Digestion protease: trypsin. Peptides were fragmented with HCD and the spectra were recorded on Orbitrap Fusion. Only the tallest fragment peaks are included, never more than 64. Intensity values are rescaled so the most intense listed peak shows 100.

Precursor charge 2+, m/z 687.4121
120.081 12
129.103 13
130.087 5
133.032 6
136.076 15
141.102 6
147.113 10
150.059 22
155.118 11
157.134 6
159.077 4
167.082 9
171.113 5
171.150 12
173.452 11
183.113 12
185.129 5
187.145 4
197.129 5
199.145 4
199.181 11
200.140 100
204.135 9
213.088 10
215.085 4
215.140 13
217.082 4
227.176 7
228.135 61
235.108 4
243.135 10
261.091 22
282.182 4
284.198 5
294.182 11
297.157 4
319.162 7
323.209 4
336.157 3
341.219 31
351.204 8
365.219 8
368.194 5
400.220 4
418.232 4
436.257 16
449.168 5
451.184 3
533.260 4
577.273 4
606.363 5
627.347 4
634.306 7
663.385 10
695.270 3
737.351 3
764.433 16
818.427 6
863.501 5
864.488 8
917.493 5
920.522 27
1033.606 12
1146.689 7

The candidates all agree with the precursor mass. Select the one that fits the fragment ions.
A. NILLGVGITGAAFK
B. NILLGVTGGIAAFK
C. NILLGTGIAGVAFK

B. b and y ions that find a matching peak: 11 for A, 13 for B and 9 for C.

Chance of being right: 0.99
Ion assignments:
  120.081 immonium F
  129.103 y_1-H2O
  130.087 y_1-NH3
  147.113 y_1
  157.134 internal IA-CO
  159.077 internal TG
  171.113 internal LG
  185.129 internal IA
  199.181 internal IL-CO
  200.140 a_2
  227.176 internal IL
  228.135 b_2
  284.198 internal LLG
  294.182 y_2
  323.209 b_3-H2O
  341.219 b_3
  365.219 y_3
  436.257 y_4
  606.363 y_6
  663.385 y_7
  764.433 y_8
  863.501 y_9
  920.522 y_10
  1033.606 y_11
  1146.689 y_12